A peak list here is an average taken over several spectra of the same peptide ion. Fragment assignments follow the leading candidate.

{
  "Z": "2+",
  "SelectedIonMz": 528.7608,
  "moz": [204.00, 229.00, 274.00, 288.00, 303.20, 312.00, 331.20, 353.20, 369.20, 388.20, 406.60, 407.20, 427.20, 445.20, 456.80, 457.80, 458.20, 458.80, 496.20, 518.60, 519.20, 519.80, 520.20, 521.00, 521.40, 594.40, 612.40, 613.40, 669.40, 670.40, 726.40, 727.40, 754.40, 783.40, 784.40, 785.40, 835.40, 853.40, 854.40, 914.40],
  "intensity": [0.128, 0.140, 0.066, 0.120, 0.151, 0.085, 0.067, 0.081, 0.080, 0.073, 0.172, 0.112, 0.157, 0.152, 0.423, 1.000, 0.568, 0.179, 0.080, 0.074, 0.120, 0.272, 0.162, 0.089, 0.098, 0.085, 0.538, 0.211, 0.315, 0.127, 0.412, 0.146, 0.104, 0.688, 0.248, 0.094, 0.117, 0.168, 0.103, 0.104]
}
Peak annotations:
- y2 +GK, 204.00
- y3 +V, 303.20
- y6 +PPD, 612.40
- y7 +G, 669.40
- y8 +G, 726.40
- y9 +G, 783.40
- y10 +M, 914.40
- y10++, 457.80
- b3 +AAM, 274.00
- b4 +G, 331.20
- b5 +G, 388.20
- b6 +G, 445.20
- b9 +PPD, 754.40
- b10 +V, 853.40
- b6-H2O, 427.20
- b10-H2O, 835.40
- precursor-H2O++, 519.80
- y6 isotope, 613.40
- y7 isotope, 670.40
- y8 isotope, 727.40
- y9 isotope, 784.40
- b10 isotope, 854.40
Proposed peptide: AAMGGGPPDVGK (confidence 99%)
Elemental formula: C44H73N13O15S | Bond coverage: 7 of 11

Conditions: Organism of origin: Danio rerio. These are CID spectra. Fragment m/z values are accurate only to about 0.5.